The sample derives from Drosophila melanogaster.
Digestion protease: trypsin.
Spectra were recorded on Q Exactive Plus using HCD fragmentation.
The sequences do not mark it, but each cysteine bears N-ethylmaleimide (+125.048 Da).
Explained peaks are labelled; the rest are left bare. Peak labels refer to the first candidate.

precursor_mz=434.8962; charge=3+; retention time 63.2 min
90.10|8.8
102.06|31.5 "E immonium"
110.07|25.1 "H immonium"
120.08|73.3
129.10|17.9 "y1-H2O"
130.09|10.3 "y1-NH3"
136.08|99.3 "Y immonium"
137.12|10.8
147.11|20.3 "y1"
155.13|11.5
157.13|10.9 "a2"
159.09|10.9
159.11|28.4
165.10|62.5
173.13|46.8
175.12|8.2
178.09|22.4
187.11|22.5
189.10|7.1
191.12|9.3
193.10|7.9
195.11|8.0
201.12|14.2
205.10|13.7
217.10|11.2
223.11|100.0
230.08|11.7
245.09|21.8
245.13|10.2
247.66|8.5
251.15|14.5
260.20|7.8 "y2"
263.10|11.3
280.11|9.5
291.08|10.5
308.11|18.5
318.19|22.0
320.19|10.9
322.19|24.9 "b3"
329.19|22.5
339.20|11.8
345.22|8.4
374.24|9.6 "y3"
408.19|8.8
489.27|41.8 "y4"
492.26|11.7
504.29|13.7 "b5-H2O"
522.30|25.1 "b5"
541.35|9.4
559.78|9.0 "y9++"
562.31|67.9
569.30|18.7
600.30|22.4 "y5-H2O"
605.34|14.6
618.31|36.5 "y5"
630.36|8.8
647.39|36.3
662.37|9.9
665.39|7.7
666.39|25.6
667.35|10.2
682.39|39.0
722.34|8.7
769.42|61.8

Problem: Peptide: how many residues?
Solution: Residues: 11.

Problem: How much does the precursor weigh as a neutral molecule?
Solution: 1301.667 Da, which is the difference m/z − 1.00728 multiplied by 3.

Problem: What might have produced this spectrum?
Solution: AIHLSYEDNLK, probability 99%

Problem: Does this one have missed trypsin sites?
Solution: None present.